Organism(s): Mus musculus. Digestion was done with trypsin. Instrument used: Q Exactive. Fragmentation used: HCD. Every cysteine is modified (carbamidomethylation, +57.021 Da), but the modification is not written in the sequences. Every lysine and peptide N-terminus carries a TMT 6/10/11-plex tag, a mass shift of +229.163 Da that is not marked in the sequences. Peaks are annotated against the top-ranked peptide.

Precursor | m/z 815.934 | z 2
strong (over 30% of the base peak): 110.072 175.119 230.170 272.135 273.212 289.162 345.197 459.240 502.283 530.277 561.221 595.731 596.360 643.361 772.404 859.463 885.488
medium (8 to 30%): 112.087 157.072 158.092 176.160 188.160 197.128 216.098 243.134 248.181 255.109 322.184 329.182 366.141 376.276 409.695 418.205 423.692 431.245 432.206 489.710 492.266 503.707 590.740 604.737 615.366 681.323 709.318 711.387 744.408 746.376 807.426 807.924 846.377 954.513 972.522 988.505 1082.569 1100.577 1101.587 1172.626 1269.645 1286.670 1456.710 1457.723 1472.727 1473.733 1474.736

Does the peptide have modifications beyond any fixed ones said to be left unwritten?
No, none to report.

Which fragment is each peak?
- 112.087: R-NH3 immonium
- 158.092: y1-NH3
- 175.119: y1
- 216.098: int(SQ)
- 230.170: whole tag
- 243.134: int(LE)
- 272.135: y2-NH3
- 289.162: y2
- 329.182: int(LSQ)
- 345.197: b1
- 418.205: y3
- 431.245: a2
- 459.240: b2
- 502.283: a3
- 530.277: b3
- 615.366: a4
- 643.361: b4
- 744.408: a5
- 746.376: y6
- 772.404: b5
- 807.426: precursor-NH3++
- 807.924: precursor-NH3++ M+1
- 859.463: y7
- 885.488: b6
- 954.513: b7-H2O
- 972.522: b7
- 988.505: y8
- 1082.569: b8-H2O
- 1100.577: b8
- 1101.587: y9
- 1172.626: y10
- 1269.645: y11-NH3
- 1286.670: y11

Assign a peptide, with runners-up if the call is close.
DNALELSQLENR
P(correct): 0.99

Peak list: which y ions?
y1, y2, y3, y6, y7, y8, y9, y10 and y11.